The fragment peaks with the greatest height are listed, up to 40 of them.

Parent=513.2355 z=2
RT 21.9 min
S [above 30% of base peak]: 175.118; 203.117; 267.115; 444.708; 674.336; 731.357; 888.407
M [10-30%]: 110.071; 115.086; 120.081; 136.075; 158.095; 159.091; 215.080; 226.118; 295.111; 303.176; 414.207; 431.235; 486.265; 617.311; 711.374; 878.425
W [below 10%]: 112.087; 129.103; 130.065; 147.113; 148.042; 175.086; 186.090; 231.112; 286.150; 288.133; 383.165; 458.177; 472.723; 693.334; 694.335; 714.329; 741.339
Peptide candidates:
1. M(+15.99)FGGWQQR (0.99)
Modified residues: oxidation on M1
Formula: C45H64N14O12S
Mass error: +1.5 ppm
Measured neutral mass: 1024.456 Da
Fragment annotation: y1 = 175.118; y2 = 303.176; y3 = 431.235; y4 = 617.311; y5 = 674.336; y6 = 731.357; y7 = 878.425; b2 = 295.111; y1-NH3 = 158.095; y2-NH3 = 286.150; y3-NH3 = 414.207; y6-NH3 = 714.329; b2-CH4SO = 231.112; b3-CH4SO = 288.133; a2 = 267.115; imm R-NH3 = 112.087; imm F = 120.081; imm W = 159.091

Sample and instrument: Digest: trypsin. Tandem mass spectra were obtained on Q Exactive by means of HCD fragmentation.